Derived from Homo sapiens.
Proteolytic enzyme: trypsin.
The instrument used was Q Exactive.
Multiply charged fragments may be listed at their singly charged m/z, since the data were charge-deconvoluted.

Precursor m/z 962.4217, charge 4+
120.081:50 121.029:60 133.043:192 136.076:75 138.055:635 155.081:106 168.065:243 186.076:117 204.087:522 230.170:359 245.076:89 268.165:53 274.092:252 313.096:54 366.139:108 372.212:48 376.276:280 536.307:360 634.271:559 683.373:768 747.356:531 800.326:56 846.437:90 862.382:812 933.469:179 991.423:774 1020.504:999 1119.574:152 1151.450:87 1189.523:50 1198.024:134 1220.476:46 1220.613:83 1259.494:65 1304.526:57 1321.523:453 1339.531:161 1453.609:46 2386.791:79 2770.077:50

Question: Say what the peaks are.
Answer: 376.276 -> y1, 536.307 -> y2, 683.373 -> y3, 846.437 -> y4, 933.469 -> y5, 1020.504 -> y6, 1119.574 -> y7, 1220.613 -> y8, 1198.024 -> y19++, 634.271 -> b3, 747.356 -> b4, 862.382 -> b5, 991.423 -> b6, 1151.450 -> b7, 1339.531 -> b9, 1189.523 -> y19-NH3++, 1220.476 -> b8-H2O, 1321.523 -> b9-H2O, 155.081 -> int. PG, 245.076 -> int. ED, 268.165 -> int. IPG, 120.081 -> immonium F, 133.043 -> immonium C(cam), 136.076 -> immonium Y, 230.170 -> tag ion

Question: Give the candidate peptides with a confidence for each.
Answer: [TMT6plex]-C[Carbamidomethyl]EDIDEC[Carbamidomethyl]STIPGIC[Carbamidomethyl]EGGEC[Carbamidomethyl]TNTVSSYFC[Carbamidomethyl]K[TMT6plex] (very high, 99%)

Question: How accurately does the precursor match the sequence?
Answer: Taking 962.4224 as the calculated m/z, the error equals -0.7 ppm.

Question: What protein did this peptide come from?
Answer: Fibrillin-1 (FBN1, P35555), residues 286 to 314.

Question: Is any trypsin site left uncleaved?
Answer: None.